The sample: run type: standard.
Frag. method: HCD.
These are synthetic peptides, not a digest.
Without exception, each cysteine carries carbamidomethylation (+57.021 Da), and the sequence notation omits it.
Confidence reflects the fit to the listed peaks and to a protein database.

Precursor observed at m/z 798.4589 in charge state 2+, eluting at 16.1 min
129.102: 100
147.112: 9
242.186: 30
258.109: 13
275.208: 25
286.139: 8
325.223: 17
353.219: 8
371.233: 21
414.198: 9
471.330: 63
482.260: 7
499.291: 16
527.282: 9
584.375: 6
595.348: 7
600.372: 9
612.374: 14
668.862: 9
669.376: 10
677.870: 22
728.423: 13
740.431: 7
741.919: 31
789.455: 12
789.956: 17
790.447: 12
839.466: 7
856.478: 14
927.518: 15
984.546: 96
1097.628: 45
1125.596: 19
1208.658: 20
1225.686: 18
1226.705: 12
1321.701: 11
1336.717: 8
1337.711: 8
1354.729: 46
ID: LKEQLGAQQEPVKK (near certain)
Modifications: none; Precursor error: -0.6 ppm; Measured neutral mass: 1594.903 Da; Residues whose order the peaks leave open: P11-V12
Explained peaks:
m/z 129.102: y1-H2O
m/z 984.546: y9
m/z 471.330: y4
m/z 1354.729: y12
m/z 1097.628: y10
m/z 741.919: y13²⁺
m/z 242.186: b2
m/z 275.208: y2
m/z 677.870: y12²⁺
m/z 371.233: b3
m/z 1208.658: y11-NH3
m/z 1125.596: b10
m/z 1225.686: y11
m/z 325.223: int(PVK)
m/z 789.956: parent-NH3²⁺
m/z 499.291: b4
m/z 927.518: y8
m/z 856.478: y7
m/z 612.374: b5
m/z 258.109: int(EQ)
m/z 728.423: y6
m/z 789.455: parent-H2O²⁺
m/z 1321.701: b12
m/z 668.862: y12-H2O²⁺
m/z 600.372: y5
m/z 147.112: y1
m/z 1337.711: y12-NH3
m/z 1336.717: y12-H2O
m/z 353.219: b3-H2O
m/z 595.348: b5-NH3
m/z 740.431: b7
m/z 839.466: y7-NH3
m/z 482.260: b4-NH3
m/z 584.375: a5